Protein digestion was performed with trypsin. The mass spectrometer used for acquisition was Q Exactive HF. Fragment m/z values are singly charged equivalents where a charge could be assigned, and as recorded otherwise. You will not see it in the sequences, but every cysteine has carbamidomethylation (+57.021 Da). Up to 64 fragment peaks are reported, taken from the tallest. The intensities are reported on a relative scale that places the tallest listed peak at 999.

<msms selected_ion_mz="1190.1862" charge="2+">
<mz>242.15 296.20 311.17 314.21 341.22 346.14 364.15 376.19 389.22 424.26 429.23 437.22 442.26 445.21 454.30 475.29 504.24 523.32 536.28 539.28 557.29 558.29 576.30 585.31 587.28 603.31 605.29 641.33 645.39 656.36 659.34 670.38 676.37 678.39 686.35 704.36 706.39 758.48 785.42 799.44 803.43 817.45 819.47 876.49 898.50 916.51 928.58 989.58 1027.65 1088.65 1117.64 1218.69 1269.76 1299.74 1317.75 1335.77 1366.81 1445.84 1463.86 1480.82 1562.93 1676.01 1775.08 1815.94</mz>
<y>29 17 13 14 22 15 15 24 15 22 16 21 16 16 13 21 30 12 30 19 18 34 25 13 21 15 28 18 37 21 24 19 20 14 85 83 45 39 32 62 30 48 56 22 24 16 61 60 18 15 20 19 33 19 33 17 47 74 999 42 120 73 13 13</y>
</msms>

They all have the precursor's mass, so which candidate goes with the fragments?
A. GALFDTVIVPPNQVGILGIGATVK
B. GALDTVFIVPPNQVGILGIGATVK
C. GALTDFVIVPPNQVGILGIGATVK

Final answer: A, GALFDTVIVPPNQVGILGIGATVK. b and y ions that find a matching peak: 18 for A, 15 for B and 16 for C.

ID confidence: 99%
Identified fragments: 1463.86 (y15) | 1562.93 (y16) | 686.35 (b7-H2O) | 704.36 (b7) | 1445.84 (y15-H2O) | 1676.01 (y17) | 799.44 (b8-H2O) | 928.58 (y10) | 817.45 (b8) | 1366.81 (y14) | 758.48 (y8) | 645.39 (y7) | 1269.76 (y13) | 536.28 (int. PPNQV) | 504.24 (b5) | 242.15 (b3) | 605.29 (b6) | 898.50 (b9-H2O) | 376.19 (int. LFD) | 341.22 (int. GILG) | 587.28 (b6-H2O) | 475.29 (y5) | 437.22 (int. PPNQ) | 676.37 (a7) | 1117.64 (y22-NH3++) | 1027.65 (y11) | 296.20 (int. TVI-H2O) | 916.51 (b9) | 429.23 (int. DTVI) | 346.14 (int. FDT-H2O) | 389.22 (b4) | 364.15 (int. FDT) | 314.21 (int. TVI) | 1775.08 (y18)